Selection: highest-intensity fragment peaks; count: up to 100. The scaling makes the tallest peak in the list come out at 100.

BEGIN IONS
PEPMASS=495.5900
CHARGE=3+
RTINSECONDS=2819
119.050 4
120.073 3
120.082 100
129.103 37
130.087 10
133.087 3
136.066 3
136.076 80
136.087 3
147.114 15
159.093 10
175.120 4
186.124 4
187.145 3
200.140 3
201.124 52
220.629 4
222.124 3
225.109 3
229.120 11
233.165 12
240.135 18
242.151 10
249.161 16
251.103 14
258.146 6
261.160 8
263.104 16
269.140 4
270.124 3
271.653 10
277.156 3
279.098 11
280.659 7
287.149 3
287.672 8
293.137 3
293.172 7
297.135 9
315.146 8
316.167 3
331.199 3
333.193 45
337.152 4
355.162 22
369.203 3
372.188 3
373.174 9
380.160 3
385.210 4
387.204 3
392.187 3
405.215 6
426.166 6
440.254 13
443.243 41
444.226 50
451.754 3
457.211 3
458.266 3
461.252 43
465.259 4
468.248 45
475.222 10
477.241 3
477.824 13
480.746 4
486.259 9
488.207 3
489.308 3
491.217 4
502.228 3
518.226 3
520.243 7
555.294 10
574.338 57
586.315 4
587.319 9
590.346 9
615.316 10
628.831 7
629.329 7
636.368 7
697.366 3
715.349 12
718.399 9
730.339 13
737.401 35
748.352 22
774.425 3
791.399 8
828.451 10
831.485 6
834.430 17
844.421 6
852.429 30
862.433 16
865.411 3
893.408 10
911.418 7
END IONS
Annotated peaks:
147.114	y1 +K
333.193	y2 +W
461.252	y3 +Q
574.338	y4 +I
287.672	y4++
737.401	y5 +Y
369.203	y5++
852.429	y6 +D
258.146	b2 +EK
373.174	b3 +D
486.259	b4 +I
748.352	b6 +FD
911.418	b7 +Y
129.103	y1-H2O
130.087	y1-NH3
316.167	y2-NH3
443.243	y3-H2O
444.226	y3-NH3
240.135	b2-H2O
355.162	b3-H2O
468.248	b4-H2O
615.316	b5-H2O
730.339	b6-H2O
893.408	b7-H2O
458.266	a4
201.124	int. DI-CO
229.120	int. DI
233.165	int. IF-CO
242.151	int. IQ
249.161	int. YI-CO
251.103	int. DY-CO
261.160	int. IF
263.104	int. FD
277.156	int. YI
279.098	int. DY
287.149	int. QW-CO
315.146	int. QW
405.215	int. YIQ
426.166	int. FDY
491.217	int. DIFD
520.243	int. DYIQ
120.082	immonium F
136.076	immonium Y
159.093	immonium W
Peptide matches:
1) EKDIFDYIQWK	high
Mods: none | Formula: C71H101N15O20 | Calculated mass: 1483.7347 Da | Matched intensity: 75% | Bond coverage: 9 of 10 | Protein: DNA polymerase beta (POLB, P06746)

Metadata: Biological source: Homo sapiens. Method used for fragmentation: HCD.